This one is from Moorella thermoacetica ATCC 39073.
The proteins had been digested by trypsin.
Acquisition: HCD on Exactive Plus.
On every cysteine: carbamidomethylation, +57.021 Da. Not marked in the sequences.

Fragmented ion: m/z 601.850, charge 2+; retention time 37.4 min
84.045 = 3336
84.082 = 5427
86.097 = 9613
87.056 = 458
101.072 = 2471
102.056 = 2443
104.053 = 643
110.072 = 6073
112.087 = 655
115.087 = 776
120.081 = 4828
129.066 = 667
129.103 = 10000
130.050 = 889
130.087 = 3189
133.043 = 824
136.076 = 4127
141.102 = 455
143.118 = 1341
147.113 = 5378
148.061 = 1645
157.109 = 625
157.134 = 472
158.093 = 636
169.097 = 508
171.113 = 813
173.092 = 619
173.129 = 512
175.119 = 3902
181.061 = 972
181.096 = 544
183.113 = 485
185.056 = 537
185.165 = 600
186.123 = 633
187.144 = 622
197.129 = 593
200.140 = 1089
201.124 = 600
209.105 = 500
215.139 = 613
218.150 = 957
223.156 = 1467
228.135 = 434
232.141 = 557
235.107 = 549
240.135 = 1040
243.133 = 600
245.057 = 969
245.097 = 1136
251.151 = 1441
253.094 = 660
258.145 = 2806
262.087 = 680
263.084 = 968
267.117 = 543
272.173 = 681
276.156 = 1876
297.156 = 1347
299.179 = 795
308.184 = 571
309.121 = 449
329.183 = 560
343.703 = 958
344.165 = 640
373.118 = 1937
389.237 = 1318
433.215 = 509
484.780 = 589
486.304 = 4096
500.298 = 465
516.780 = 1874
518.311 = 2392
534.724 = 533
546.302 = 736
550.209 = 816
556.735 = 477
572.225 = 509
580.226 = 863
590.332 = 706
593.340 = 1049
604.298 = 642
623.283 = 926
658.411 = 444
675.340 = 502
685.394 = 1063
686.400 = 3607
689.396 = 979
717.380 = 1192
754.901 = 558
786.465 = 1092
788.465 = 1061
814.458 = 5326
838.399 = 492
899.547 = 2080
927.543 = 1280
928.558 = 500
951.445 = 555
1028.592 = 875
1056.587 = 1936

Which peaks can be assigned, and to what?
y1 147.113
y2 276.156
y3 389.237
y6 685.394
b4 518.311
b5^2 308.184
b6 686.400
b6^2 343.703
b7 814.458
b8 927.543
b9 1056.587
y1-H2O 129.103
y1-NH3 130.087
y2-H2O 258.145
b4-H2O 500.298
b5-H2O^2 299.179
a7 786.465
a8 899.547
a9 1028.592
prec-NH3^2 593.340
internal PAQ 297.156
E-H2O immonium 84.045
K-NH3 immonium 84.082
L/I immonium 86.097
Q immonium 101.072
E immonium 102.056
R-NH3 immonium 112.087
F immonium 120.081

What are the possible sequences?
RFLTPAQLEK, probability 99%

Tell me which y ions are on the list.
y1, y2, y3 and y6.

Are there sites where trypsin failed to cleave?
n = 1; after R1.

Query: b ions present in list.
b4, b5, b6, b7, b8 and b9.

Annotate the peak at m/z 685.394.
The signal at m/z 685.394 is annotated y6: the last 6 residues (PAQLEK), charge 1+.